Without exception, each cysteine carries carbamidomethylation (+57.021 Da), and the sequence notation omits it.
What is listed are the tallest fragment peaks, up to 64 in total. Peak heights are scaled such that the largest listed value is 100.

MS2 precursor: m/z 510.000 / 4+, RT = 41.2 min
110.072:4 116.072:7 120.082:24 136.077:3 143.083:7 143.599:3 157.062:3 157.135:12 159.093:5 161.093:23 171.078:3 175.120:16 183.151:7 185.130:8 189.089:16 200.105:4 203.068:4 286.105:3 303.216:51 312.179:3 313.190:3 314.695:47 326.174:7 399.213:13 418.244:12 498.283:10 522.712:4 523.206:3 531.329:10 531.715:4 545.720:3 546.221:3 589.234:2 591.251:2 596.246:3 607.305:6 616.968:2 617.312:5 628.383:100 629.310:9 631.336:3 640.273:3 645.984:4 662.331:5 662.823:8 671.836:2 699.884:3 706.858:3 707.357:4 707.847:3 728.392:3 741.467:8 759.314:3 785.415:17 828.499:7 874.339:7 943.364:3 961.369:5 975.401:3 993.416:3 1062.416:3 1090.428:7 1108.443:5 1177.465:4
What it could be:
1. TSDN(+0.98)GYHTGQFSLPIDKR, probable
Mods: deamidation on N4; Chemical formula: C88H133N25O31; Theoretical neutral mass: 2035.9599 Da; Taxon: Homo sapiens; Precursor neutral mass: 2035.971 Da
Explained peaks: 175.120 y1, 303.216 y2, 418.244 y3, 531.329 y4, 628.383 y5, 314.695 y5^2, 741.467 y6, 828.499 y7, 699.884 y12^2, 616.968 y16^3, 645.984 y17^3, 189.089 b2, 1062.416 b10, 531.715 b10^2, 143.599 y2-17^2, 171.078 b2-18, 286.105 b3-18, 522.712 b10-18^2, 523.206 b10-17^2, 596.246 b11-18^2, 161.093 a2, 203.068 int SD, 326.174 int PID, 110.072 imm(H), 120.082 imm(F), 136.077 imm(Y)

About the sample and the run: Derived from Homo sapiens. The technique used to fragment the peptides was HCD.